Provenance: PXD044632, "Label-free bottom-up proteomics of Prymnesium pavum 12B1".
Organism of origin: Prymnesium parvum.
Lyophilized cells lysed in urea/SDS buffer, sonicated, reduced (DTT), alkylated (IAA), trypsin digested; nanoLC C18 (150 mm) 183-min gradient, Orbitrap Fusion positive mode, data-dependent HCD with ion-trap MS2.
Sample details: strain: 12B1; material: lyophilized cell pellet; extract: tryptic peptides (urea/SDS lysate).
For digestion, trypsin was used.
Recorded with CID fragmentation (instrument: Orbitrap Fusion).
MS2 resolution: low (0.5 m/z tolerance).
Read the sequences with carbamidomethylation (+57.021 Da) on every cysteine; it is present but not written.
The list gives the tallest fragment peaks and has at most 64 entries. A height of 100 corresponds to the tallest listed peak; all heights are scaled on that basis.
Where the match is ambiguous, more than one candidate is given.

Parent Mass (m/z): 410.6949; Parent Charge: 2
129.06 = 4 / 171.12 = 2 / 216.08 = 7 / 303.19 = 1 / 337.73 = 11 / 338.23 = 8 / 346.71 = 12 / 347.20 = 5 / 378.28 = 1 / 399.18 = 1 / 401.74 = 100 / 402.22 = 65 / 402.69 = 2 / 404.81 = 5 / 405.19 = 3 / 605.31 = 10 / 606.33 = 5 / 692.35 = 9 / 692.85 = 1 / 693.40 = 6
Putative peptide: GASPETMK [0.85] / other [0.15]
Mods: none
Theoretical neutral mass: 819.3797 Da
Error: -5.4 ppm
Matched intensity: 59%
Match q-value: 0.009
Organism: Prymnesium parvum
Order taken from the database: G1-A2, P4-K8
Peak identities:
b3+	216.08
y6-H2O++	337.73
y6++	346.71
precursor-H2O++	401.74
y5+	605.31
y5+ M+1	606.33
y6+	692.35